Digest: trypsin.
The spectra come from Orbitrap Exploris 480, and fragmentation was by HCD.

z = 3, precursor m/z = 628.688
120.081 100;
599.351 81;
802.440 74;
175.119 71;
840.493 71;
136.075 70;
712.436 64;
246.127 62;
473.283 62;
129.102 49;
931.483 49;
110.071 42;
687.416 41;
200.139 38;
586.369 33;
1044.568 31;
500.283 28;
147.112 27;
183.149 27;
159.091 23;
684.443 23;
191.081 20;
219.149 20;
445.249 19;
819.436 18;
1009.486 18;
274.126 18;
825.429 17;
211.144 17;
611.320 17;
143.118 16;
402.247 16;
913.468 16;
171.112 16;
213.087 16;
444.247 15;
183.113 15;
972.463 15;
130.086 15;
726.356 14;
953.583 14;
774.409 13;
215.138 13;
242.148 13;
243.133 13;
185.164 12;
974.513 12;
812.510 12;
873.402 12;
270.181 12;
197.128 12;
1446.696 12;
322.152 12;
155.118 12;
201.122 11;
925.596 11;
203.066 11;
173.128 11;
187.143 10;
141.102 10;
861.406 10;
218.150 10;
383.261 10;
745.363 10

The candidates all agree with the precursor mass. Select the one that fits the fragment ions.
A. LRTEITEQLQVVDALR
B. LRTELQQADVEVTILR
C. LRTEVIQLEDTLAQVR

C, LRTEVIQLEDTLAQVR. The number of matched b and y ions is 2 for A, 2 for B and 13 for C.

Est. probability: 0.99
Labelled peaks: 175.119 y1 | 402.247 y3 | 473.283 y4 | 586.369 y5 | 687.416 y6 | 802.440 y7 | 931.483 y8 | 1044.568 y9 | 500.283 b4 | 599.351 b5 | 712.436 b6 | 840.493 b7 | 953.583 b8 | 913.468 y8-H2O | 684.443 a6